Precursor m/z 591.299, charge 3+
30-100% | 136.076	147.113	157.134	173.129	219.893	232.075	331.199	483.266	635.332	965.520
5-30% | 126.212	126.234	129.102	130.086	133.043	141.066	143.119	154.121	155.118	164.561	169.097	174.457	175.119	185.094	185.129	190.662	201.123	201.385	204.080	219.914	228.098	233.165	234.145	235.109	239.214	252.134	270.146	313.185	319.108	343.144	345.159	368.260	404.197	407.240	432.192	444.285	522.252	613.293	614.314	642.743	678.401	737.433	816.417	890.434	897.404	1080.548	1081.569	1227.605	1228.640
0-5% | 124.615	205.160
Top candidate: LSC(cam)AIFDPMGHVLPSK
Reliability: firm
PTMs: carbamidomethylation on C3
Chemical formula: C79H126N20O22S2
Calculated mass: 1770.8797 Da
Explained intensity: 51%
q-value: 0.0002
Protein: Filamin-A (cher, Q9VEN1)
Protein's organism: Drosophila melanogaster
Order not fixed by the main ion series: L1-S2, C3-A4, P8-M9, G10-V12
Peak annotations: [(147.113, "y1+ +K"), (234.145, "y2+ +S"), (331.199, "y3+ +P"), (444.285, "y4+ +L"), (737.433, "y7+ +GHV"), (965.520, "y9+ +PM"), (483.266, "y9++"), (1080.548, "y10+ +D"), (614.314, "y11++ +F"), (201.123, "b2+ +LS"), (432.192, "b4+ +C(cam)A"), (129.102, "y1-H2O+"), (130.086, "y1-NH3+"), (313.185, "y3-H2O+"), (343.144, "b3-H2O+"), (173.129, "a2+"), (404.197, "a4+"), (319.108, "internal SC(cam)A"), (345.159, "internal C(cam)AI"), (407.240, "internal GHVL"), (522.252, "internal PMGHV"), (635.332, "internal PMGHVL"), (133.043, "imm. C(cam)")]

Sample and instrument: Origin (species): Drosophila melanogaster. The sample: material: flight muscle. The proteins were cleaved with trypsin. Fragment spectra were generated by HCD and measured on Q Exactive HF.